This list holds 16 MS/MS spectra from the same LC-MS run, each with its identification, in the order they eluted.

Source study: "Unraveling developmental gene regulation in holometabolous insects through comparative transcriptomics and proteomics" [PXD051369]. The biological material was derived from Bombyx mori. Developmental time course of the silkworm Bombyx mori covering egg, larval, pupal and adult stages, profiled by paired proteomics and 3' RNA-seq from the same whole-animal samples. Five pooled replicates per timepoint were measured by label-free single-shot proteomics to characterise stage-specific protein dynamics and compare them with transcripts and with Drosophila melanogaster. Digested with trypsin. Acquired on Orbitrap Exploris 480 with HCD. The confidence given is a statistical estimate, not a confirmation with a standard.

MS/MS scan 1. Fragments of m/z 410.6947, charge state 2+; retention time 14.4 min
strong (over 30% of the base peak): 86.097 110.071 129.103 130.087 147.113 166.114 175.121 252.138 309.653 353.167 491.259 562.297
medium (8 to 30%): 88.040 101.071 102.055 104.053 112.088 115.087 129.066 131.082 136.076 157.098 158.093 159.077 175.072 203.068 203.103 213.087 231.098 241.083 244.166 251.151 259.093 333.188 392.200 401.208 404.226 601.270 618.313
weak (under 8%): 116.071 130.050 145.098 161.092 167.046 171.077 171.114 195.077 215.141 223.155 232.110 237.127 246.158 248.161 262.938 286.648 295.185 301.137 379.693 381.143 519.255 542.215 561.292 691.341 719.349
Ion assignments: y1 +R = 175.121, y2 +A = 246.158, y3 +S = 333.188, y4 +A = 404.226, y5 +S = 491.259, y6 +A = 562.297, y7 +E = 691.341, b2 +EE = 259.093, y1-NH3 = 158.093, y5-H2O^2 = 237.127, b2-H2O = 241.083, a1 = 102.055, a2 = 231.098, imm(R-NH3) = 112.088
Candidates:
* EEASASAR: 0.99

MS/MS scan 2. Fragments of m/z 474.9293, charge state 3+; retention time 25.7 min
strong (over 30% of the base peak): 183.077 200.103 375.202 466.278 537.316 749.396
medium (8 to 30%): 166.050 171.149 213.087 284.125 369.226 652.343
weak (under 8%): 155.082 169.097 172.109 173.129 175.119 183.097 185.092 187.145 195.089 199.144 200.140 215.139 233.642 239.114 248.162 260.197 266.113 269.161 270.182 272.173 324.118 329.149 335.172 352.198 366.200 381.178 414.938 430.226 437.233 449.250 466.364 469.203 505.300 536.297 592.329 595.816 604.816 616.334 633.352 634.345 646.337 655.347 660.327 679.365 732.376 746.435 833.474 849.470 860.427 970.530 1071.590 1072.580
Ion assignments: y5 = 505.300, y6 +Q = 633.352, y7 +L = 746.435, y8 +S = 833.474, y9 +H = 970.530, y10 +T = 1071.590, y10^2 = 536.297, y11^2 +H = 604.816, y12^2 +T = 655.347, y12^3 = 437.233, b2 +IT = 215.139, b3 +H = 352.198, y6-NH3 = 616.334, y11-H2O^2 = 595.816, y12-H2O^2 = 646.337, a2 = 187.145
Candidates:
* ITHTHSLQTTGVK: 0.90

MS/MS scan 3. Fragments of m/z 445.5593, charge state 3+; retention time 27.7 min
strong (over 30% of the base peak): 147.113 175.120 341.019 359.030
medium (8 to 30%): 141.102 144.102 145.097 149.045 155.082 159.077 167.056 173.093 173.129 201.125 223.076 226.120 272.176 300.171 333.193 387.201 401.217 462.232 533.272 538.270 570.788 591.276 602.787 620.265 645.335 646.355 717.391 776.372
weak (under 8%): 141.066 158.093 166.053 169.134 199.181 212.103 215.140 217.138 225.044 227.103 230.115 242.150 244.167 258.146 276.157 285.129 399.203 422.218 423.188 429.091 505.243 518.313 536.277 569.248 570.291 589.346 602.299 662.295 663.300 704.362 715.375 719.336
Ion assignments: y1 +K = 147.113, y2 +E = 276.157, y3 +M[Oxidation] = 423.188, y3^2 = 212.103, y4 +L = 536.277, b2 +IQ = 242.150, y2-H2O = 258.146, y5-H2O = 646.355, y10-H2O^2 = 602.299, y10-NH3^2 = 602.787, b5-H2O = 538.270
Candidates:
* IQEANDKLM[Oxidation]EK: 0.90

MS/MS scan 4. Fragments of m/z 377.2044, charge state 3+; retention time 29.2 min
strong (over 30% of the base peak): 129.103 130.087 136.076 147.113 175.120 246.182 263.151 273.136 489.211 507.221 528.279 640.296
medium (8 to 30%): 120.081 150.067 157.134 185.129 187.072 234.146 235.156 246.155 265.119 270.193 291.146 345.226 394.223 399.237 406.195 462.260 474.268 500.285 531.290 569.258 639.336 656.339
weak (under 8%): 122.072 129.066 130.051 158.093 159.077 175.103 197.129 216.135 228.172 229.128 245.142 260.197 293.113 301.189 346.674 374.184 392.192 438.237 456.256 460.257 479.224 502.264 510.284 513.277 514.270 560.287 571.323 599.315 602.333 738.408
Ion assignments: y1 +R = 175.120, y2 +A = 246.155, y3 +V = 345.226, y4 +E = 474.268, y5 +G = 531.290, y6 +A = 602.333, b2 +RL = 270.193, b3 +E = 399.237, b4 +E = 528.279, b5 +A = 599.315, b6 +G = 656.339, y1-NH3 = 158.093, y2-NH3 = 229.128, y4-H2O = 456.256, y5-H2O = 513.277, a4 = 500.285, a5 = 571.323
Candidates:
* RLEEAGEVAR: 0.99

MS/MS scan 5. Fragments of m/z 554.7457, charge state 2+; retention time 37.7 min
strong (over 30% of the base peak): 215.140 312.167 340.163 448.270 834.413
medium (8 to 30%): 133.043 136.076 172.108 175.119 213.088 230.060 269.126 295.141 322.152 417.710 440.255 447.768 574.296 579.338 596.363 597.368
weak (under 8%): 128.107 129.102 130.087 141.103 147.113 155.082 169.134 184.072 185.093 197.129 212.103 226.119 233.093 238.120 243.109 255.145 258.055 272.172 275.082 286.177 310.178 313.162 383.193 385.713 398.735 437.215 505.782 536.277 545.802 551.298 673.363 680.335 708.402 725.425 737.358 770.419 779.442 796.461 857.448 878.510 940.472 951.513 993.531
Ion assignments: y1 +R = 175.119, y4 +QFT = 551.298, y5 +E = 680.335, y6 +G = 737.358, y7 +P = 834.413, y7^2 = 417.710, b2 +C[Carbamidomethyl]N = 275.082, b2-NH3 = 258.055, a1 = 133.043
Candidates:
* C[Carbamidomethyl]NPGEQFTR: 0.90

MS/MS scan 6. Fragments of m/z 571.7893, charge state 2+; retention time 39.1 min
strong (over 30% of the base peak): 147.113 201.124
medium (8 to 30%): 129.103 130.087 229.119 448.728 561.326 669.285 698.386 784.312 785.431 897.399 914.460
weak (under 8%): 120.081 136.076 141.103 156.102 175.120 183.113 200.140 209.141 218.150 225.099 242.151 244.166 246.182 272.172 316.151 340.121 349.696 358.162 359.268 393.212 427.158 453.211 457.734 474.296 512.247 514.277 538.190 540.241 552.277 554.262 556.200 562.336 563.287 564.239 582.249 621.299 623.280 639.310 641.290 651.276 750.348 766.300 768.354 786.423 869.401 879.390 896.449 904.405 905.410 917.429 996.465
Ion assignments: y1 +K = 147.113, y2 +V = 246.182, y3 +L = 359.268, y4 +D = 474.296, y5 +S = 561.326, y6 +H = 698.386, y6^2 = 349.696, y7^2 +S = 393.212, y8 +E = 914.460, y8^2 = 457.734, y9^2 +I = 514.277, b2 +DI = 229.119, b3 +E = 358.162, b5 +SH = 582.249, b6 +S = 669.285, b7 +D = 784.312, b8 +L = 897.399, b9 +V = 996.465, y1-H2O = 129.103, y1-NH3 = 130.087, y8-H2O = 896.449, y8-H2O^2 = 448.728, b5-H2O = 564.239, b6-H2O = 651.276, b7-H2O = 766.300, b8-H2O = 879.390, a2 = 201.124, a5 = 554.262, a6 = 641.290, a8 = 869.401, internal SH = 225.099, internal SDL = 316.151, internal SHSD = 427.158, internal HSDL = 453.211
Candidates:
* DIESHSDLVK: 0.99

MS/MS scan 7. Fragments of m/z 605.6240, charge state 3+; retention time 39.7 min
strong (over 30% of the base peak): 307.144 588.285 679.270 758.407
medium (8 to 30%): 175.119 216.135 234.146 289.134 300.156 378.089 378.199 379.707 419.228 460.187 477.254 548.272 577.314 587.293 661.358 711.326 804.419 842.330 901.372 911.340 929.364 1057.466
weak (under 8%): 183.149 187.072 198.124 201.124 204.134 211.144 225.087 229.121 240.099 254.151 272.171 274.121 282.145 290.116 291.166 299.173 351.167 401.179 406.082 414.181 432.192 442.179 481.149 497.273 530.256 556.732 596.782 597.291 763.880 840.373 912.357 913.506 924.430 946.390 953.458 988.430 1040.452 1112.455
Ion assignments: y2 +SK = 234.146, y4 +GQ = 419.228, y5 +E = 548.272, y6 +L = 661.358, y7 +P = 758.407, y7^2 = 379.707, b3 +RDE = 401.179, b5 +YD = 679.270, b6 +Y = 842.330, b7 +S = 929.364, b8 +K = 1057.466, y2-H2O = 216.135, y5-H2O = 530.256, b7-H2O = 911.340, b8-NH3 = 1040.452, a7 = 901.372, internal LEG-H2O = 282.145, internal LEG = 300.156
Candidates:
* RDEYDYSKPLEGQSK: 0.99

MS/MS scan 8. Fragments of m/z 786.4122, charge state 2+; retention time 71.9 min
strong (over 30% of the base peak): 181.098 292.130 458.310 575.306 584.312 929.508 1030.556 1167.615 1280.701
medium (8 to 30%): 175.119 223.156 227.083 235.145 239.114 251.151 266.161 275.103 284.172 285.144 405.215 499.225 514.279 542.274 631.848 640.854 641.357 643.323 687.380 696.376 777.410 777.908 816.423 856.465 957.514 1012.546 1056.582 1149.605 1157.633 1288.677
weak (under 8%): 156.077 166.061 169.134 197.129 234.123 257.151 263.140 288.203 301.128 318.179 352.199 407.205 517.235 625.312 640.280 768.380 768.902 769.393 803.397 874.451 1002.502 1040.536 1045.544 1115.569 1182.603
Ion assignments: y1 +R = 175.119, y2 +L = 288.203, y4 +GL = 458.310, y6 +ND = 687.380, y7 +E = 816.423, y8 +L = 929.508, y9 +T = 1030.556, y10 +H = 1167.615, y10^2 = 584.312, y11 +L = 1280.701, y11^2 = 640.854, b2 +YQ = 292.130, b3 +L = 405.215, b4 +H = 542.274, b5 +T = 643.323, y9-H2O = 1012.546, y10-H2O = 1149.605, y10-H2O^2 = 575.306, y11-H2O^2 = 631.848, y12-NH3^2 = 696.376, b2-NH3 = 275.103, b5-H2O = 625.312, a4 = 514.279, precursor-H2O^2 = 777.410, precursor-NH3^2 = 777.908, internal LH-CO = 223.156, internal HT = 239.114, internal LH = 251.151, internal LHT = 352.199, y11^2 13C = 641.357
Candidates:
* YQLHTLENDGLLR: 0.99

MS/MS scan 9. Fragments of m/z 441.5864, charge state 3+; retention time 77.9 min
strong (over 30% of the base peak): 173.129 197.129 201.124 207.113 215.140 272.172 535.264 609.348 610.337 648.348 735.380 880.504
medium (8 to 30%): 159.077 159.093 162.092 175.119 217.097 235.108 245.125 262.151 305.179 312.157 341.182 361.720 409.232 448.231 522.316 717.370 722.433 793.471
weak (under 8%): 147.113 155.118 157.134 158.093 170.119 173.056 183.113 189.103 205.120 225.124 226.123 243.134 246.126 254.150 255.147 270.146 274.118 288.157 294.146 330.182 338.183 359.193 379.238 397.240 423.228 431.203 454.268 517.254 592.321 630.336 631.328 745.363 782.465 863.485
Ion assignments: y1 +R = 175.119, y2 +P = 272.172, y3 +H = 409.232, y3^2 = 205.120, y4 +L = 522.316, y5 +S = 609.348, y5^2 = 305.179, y6 +I = 722.433, y6^2 = 361.720, y7 +A = 793.471, y7^2 = 397.240, y8 +S = 880.504, b2 +EI = 243.134, y1-NH3 = 158.093, y2-NH3 = 255.147, y5-NH3 = 592.321, b2-H2O = 225.124, b3-H2O = 312.157, a2 = 215.140, internal SIS-H2O = 270.146, internal SIS = 288.157, internal SLH = 338.183, internal SISA = 359.193
Candidates:
* EISISAISLHPR: 0.99

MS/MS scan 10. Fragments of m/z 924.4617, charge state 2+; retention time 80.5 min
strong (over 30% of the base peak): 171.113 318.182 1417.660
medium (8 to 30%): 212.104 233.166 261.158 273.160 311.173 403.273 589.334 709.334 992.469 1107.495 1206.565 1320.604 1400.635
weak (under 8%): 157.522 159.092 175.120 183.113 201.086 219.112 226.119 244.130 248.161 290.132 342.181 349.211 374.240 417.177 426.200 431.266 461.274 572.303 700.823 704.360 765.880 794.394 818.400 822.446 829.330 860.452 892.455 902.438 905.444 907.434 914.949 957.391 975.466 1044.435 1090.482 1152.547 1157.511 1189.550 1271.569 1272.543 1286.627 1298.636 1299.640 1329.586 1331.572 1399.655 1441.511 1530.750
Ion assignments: y2 +NK = 261.158, y3 +L = 374.240, y4 +S = 461.274, y5 +Q = 589.334, y6 +D = 704.360, y7 +N = 818.400, y8 +S = 905.444, y9 +S = 992.469, y10 +D = 1107.495, y11 +V = 1206.565, y12 +N = 1320.604, y13 +P = 1417.660, y13^2 = 709.334, y14 +I = 1530.750, y14^2 = 765.880, b2 +VA = 171.113, b3 +F = 318.182, b4 +I = 431.266, y2-NH3 = 244.130, y5-NH3 = 572.303, y11-NH3 = 1189.550, y13-H2O = 1399.655, y13-NH3 = 1400.635, y13-NH3^2 = 700.823, a4 = 403.273, internal PN = 212.104, internal AF = 219.112, internal PNV = 311.173, internal PNVD = 426.200
Candidates:
* VAFIPNVDSSNDQSLNK: 0.99

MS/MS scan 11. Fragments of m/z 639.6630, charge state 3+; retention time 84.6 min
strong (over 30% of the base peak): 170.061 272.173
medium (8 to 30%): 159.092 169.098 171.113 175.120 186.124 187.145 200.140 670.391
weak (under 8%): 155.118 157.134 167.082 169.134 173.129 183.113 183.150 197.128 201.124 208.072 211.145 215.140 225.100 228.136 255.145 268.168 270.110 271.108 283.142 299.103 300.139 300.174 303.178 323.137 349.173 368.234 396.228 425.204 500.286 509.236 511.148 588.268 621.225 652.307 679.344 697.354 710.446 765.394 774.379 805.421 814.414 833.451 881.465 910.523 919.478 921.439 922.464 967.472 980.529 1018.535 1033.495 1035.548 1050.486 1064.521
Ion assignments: y1 +R = 175.120, y2 +P = 272.173, y4 +ID = 500.286, y6 +GL = 670.391, y7 +Y = 833.451, b2 +AV = 171.113, b8 = 697.354, y2-NH3 = 255.145, b8-H2O = 679.344, internal GPD = 270.110
Candidates:
* AVVGPDGTVSSNYGLIDPR: 0.90

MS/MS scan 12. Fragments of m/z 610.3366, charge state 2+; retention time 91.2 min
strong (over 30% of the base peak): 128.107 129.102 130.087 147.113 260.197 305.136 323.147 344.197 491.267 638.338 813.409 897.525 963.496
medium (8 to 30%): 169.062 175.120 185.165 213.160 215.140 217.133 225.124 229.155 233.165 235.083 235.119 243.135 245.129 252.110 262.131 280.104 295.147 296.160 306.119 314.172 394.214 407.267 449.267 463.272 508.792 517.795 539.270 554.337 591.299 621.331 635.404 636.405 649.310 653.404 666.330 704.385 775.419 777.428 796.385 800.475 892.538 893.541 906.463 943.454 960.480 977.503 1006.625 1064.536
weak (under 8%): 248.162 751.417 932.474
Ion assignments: y1 +K = 147.113, y2 +L = 260.197, y3 +F = 407.267, y4 +F = 554.337, y5 +V = 653.404, y6 +F = 800.475, y7 +P = 897.525, y7^2 = 449.267, y8^2 +H = 517.795, b3 +ANH = 323.147, b6 +PFV = 666.330, b7 +F = 813.409, b8 +F = 960.480, y1-H2O = 129.102, y1-NH3 = 130.087, b2-NH3 = 169.062, b3-H2O = 305.136, b3-NH3 = 306.119, b6-NH3 = 649.310, b7-NH3 = 796.385, b8-NH3 = 943.454, a8 = 932.474, internal PF-CO = 217.133, internal HP = 235.119, internal PF = 245.129, internal NH = 252.110, internal FF = 295.147, internal PFV = 344.197, internal FVF = 394.214, internal PFVF = 491.267, internal PFVFF = 638.338, internal PFVFFL = 751.417
Candidates:
* ANHPFVFFLK: 0.99

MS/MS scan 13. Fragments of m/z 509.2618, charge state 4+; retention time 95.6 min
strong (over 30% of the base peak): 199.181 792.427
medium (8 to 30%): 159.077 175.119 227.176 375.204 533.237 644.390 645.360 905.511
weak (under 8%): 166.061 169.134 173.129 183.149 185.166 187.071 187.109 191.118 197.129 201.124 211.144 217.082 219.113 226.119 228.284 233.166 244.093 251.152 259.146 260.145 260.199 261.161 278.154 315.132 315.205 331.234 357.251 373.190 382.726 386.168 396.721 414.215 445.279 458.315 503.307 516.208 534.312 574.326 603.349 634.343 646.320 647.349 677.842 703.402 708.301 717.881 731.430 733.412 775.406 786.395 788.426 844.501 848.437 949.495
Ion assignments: y2 +MK = 278.154, y3 +P = 375.204, y4 +K = 503.307, y5 +M = 634.343, y6 +V = 733.412, y7 +D = 848.437, y8 +T = 949.495, y12^2 = 717.881, b2 +DA = 187.071, y2-H2O = 260.145, a2 = 159.077
Candidates:
* DAYIHPQFLTDVMKPMK: 0.90
Likely interfering peptide: LIFAENAIK/2 at m/z 509.80, with b2 = 227.176, y2 = 260.199, y3 = 331.234, b4 = 445.279, b5 = 574.326, y6 = 645.360, y7 = 792.427, y8 = 905.511

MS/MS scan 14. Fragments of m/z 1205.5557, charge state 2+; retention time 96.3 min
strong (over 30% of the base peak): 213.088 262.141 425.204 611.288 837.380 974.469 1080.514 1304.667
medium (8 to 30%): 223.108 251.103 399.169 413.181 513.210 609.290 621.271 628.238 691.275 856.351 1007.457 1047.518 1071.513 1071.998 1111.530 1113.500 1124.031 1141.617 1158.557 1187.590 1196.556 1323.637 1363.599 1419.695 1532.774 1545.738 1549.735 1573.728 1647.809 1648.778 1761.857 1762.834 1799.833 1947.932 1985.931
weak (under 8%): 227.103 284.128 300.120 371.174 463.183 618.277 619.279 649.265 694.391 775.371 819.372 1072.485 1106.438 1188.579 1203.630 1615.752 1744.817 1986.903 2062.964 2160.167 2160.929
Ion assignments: y2 +DK = 262.141, y3 +Y = 425.204, y4 +W = 611.288, y6 +PE = 837.380, y8 +PL = 1047.518, y9 +R = 1203.630, y10 +T = 1304.667, y11 +D = 1419.695, y12 +L = 1532.774, y13 +D = 1647.809, y14 +N = 1761.857, y15 +W = 1947.932, y15^2 = 974.469, y16 +D = 2062.964, y17^2 +P = 1080.514, y18^2 +S = 1124.031, b2 +YS = 251.103, b4 +PD = 463.183, b5 +W = 649.265, b9 = 1106.438, b11 +TR = 1363.599, b13 +PL = 1573.728, b15 +PE = 1799.833, b16 +W = 1985.931, y6-H2O = 819.372, y14-NH3 = 1744.817, y17-H2O^2 = 1071.513, y17-NH3^2 = 1071.998, a2 = 223.108, a5 = 621.271, a13 = 1545.738, precursor-H2O^2 = 1196.556, internal PD = 213.088, internal PE = 227.103, internal SPD = 300.120, internal PDW = 399.169, internal PEW = 413.181, internal PDWN = 513.210, internal PDWND = 628.238, internal PEWYD = 691.275
Candidates:
* YSPDWNDLDTRPLPEWYDK: 0.99

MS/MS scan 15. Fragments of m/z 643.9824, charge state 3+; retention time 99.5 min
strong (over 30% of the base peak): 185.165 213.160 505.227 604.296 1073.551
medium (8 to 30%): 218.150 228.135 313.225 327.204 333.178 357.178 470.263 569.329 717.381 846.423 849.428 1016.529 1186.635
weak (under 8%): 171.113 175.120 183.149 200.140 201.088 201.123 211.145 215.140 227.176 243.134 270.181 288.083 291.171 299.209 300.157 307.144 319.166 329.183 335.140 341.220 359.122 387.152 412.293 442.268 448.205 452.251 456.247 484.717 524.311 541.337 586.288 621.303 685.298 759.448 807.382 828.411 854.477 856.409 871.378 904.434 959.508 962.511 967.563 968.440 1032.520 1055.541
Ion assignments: y1 +R = 175.120, y5 = 685.298, y6 +W = 871.378, y7 +P = 968.440, y7^2 = 484.717, b7 = 849.428, b8 +I = 962.511, y5-CH4SO = 621.303, y6-CH4SO = 807.382, y7-CH4SO = 904.434
Candidates:
* GFRPLYDIPWM[Oxidation]YEAR: 0.90

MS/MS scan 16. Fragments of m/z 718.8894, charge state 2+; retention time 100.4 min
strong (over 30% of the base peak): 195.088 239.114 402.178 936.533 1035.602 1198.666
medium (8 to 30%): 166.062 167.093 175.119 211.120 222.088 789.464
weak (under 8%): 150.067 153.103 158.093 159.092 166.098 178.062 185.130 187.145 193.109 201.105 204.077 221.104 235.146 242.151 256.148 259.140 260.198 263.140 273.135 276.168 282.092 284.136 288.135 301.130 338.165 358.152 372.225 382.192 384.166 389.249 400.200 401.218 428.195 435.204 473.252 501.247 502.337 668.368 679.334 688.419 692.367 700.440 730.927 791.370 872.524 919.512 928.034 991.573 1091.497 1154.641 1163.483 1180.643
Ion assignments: y1 +R = 175.119, y2 +T = 276.168, y3 +L = 389.249, y4 +I = 502.337, y5 +W = 688.419, y6 +T = 789.464, y7 +F = 936.533, y8 +V = 1035.602, y9 +Y = 1198.666, y10^2 +H = 668.368, b2 +TH = 239.114, b3 +Y = 402.178, b4 +V = 501.247, y1-NH3 = 158.093, y2-NH3 = 259.140, y3-NH3 = 372.225, y7-NH3 = 919.512, b2-H2O = 221.104, b3-H2O = 384.166, a2 = 211.120, a4 = 473.252, internal YV-CO = 235.146, internal YV = 263.140, internal HY-CO = 273.135, internal TW = 288.135, internal HY = 301.130, internal HYV = 400.200, internal TWI = 401.218, internal FTW = 435.204, imm(W) = 159.092
Candidates:
* THYVFTWILTR: 0.99